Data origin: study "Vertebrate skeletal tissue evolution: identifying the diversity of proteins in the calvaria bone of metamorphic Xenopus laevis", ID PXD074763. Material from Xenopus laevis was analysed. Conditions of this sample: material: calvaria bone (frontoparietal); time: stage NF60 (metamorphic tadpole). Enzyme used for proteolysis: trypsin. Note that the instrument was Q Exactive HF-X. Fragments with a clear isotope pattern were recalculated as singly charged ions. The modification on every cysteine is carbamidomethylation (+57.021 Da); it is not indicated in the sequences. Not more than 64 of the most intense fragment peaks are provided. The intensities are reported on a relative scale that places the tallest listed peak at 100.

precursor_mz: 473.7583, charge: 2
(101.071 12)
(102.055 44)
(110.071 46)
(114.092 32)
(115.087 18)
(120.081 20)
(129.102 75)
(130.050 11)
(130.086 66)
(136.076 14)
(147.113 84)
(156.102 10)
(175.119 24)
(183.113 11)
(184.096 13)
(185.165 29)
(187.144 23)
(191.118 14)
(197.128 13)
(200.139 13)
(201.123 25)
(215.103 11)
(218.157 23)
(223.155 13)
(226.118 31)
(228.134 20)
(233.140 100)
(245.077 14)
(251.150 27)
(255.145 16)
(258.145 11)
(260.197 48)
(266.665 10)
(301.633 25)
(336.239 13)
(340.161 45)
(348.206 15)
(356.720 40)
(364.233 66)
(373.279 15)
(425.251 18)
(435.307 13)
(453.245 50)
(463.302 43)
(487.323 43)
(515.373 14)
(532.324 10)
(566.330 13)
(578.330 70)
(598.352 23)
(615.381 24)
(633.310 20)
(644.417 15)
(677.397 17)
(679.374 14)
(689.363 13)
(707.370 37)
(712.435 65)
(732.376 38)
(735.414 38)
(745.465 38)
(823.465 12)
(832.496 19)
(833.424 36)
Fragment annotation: immonium E (102.055), y1-H2O (129.102), y1-NH3 (130.086), y1 (147.113), a2 (187.144), b2-H2O (197.128), y2-H2O (258.145), y5 (633.310), y6 (732.376), y7 (833.424)
Match: ITVEDLEK (confidence 99%)
Formula: C41H71N9O16
Monoisotopic mass: 945.5019 Da
Error: +0.2 ppm
Explained intensity: 22%
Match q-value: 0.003
Precursor neutral mass: 945.502 Da
Stretches of unproven order: E4-E7